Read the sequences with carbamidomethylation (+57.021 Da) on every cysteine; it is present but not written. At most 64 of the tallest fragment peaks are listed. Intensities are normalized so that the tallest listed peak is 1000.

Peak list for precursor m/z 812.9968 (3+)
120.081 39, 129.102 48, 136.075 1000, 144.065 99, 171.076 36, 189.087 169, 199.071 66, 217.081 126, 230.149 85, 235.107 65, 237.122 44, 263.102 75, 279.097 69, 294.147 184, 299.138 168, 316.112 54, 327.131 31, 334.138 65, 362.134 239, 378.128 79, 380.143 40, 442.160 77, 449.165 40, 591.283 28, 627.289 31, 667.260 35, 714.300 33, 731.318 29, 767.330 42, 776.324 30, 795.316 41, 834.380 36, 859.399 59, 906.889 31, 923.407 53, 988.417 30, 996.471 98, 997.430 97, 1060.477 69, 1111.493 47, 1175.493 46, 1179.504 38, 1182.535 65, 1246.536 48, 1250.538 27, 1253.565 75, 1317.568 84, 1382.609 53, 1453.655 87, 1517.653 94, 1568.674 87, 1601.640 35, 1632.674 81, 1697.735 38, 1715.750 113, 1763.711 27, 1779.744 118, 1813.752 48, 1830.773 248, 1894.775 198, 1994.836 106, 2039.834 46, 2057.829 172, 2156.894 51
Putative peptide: DTYYDFDAEAADHKQEEDM[Oxidation]K, 99%
Modifications: oxidation on M19
Chemical formula: C103H145N25O42S
Error: -0.6 ppm
Residues whose order the peaks leave open: D1-T2, A8-E9, E16-D18, M19-K20
What each peak is:
  120.08 immonium F
  129.10 y1-H2O+
  136.08 immonium Y
  189.09 a2+
  199.07 b2-H2O+
  217.08 b2+
  230.15 y2-CH4SO+
  235.11 int. DF-CO
  263.10 int. DF
  279.10 int. YD
  294.15 y2+
  299.14 int. YY-CO
  316.11 int. DAE
  327.13 int. YY
  334.14 y5++
  362.13 b3-H2O+
  378.13 int. DFD
  380.14 b3+
  442.16 int. YYD
  449.17 int. DFDA
  667.26 y5+
  731.32 y6-CH4SO+
  795.32 y6+
  923.41 y7+
  996.47 y8-CH4SO+
  1060.48 y8+
  1111.49 y9-CH4SO+
  1175.49 y9+
  1182.54 y10-CH4SO+
  1246.54 y10+
  1253.57 y11-CH4SO+
  1317.57 y11+
  1382.61 y12-CH4SO+
  1453.66 y13-CH4SO+
  1517.65 y13+
  1568.67 y14-CH4SO+
  1632.67 y14+
  1715.75 y15-CH4SO+
  1779.74 y15+
  1830.77 y16-CH4SO+
  1894.78 y16+
  2039.83 y17-H2O+
  2057.83 y17+
  2156.89 y18-CH4SO+

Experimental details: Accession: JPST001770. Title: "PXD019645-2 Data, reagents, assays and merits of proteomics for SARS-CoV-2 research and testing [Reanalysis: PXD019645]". The peptides come from proteins digested with trypsin. Measured on Orbitrap Fusion Lumos.